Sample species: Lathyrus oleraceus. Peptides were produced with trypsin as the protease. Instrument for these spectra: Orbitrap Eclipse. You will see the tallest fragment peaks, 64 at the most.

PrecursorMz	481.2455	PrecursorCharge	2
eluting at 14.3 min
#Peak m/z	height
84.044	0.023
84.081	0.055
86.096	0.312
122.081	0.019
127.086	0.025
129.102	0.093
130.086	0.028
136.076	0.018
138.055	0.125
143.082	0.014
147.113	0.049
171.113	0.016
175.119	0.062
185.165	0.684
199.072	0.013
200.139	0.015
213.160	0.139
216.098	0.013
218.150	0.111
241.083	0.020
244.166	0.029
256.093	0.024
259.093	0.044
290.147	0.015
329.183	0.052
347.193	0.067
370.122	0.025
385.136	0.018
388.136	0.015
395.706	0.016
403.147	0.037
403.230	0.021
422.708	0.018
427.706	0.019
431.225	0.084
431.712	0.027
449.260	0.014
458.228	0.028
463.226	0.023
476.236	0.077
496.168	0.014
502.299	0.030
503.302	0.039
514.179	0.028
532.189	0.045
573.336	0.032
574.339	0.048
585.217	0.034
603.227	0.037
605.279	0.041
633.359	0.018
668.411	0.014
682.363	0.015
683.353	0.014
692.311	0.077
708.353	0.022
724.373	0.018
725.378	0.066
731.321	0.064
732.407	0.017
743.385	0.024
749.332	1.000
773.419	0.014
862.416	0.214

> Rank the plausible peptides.
VLGSEEEAK - secure, 99%

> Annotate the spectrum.
147.113  y1
218.150  y2
347.193  y3
476.236  y4
605.279  y5
692.311  y6
749.332  y7
862.416  y8
431.712  y8²⁺
213.160  b2
129.102  y1-H2O
130.086  y1-NH3
200.139  y2-H2O
329.183  y3-H2O
458.228  y4-H2O
731.321  y7-H2O
422.708  y8-H2O²⁺
185.165  a2
171.113  internal-LG
241.083  internal-EE-H2O
259.093  internal-EE
370.122  internal-EEE-H2O
388.136  internal-EEE
403.147  internal-GSEE
84.044  immonium E-H2O
84.081  immonium K-NH3
86.096  immonium L/I

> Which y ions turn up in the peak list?
y1, y2, y3, y4, y5, y6, y7 and y8.

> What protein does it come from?
MORF/ORRM1/DAG-like MORF domain-containing protein (KIW84_058068, A0A9D5ANJ6, Pisum sativum), residues 118 to 126 (other genes whose proteins hold it: 6).

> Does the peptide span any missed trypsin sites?
Missed cleavages: none.